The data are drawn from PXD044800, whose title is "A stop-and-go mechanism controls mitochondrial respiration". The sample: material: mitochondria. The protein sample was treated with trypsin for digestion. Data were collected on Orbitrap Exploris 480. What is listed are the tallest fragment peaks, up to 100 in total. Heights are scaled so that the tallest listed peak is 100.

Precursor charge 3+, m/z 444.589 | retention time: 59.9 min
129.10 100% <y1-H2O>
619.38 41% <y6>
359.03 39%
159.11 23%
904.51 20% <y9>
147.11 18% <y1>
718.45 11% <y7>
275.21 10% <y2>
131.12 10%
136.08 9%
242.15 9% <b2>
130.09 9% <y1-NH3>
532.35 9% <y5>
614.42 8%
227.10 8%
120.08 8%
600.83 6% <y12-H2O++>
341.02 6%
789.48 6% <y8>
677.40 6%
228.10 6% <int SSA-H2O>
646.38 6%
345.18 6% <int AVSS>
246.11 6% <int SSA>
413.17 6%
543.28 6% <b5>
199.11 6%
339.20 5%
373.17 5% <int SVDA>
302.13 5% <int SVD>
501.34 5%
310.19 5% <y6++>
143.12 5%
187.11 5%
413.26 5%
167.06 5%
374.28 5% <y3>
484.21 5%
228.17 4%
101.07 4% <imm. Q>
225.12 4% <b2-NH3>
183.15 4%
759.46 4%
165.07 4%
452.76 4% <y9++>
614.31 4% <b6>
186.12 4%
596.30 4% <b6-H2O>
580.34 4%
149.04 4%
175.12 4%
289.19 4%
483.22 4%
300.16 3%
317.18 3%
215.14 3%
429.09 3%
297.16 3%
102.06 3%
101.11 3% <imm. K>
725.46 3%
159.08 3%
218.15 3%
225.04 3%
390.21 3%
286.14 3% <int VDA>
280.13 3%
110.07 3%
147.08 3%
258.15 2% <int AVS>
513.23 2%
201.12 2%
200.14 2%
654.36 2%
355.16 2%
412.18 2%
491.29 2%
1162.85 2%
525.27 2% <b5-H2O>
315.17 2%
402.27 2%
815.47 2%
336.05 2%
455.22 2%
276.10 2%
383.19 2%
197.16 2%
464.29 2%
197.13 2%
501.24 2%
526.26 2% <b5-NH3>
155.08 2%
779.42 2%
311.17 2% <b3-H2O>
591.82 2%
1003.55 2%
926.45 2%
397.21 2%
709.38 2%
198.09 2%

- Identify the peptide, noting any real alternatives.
  1) IQSVDAVSSAVKK (99%)
Another precursor seems to contribute: M(+15.99)QLVLAAK, charge 2, m/z 445.26; its peaks: y2 218.15, b2 276.10, y3 289.19, y4 402.27, y5 501.34, y6 614.42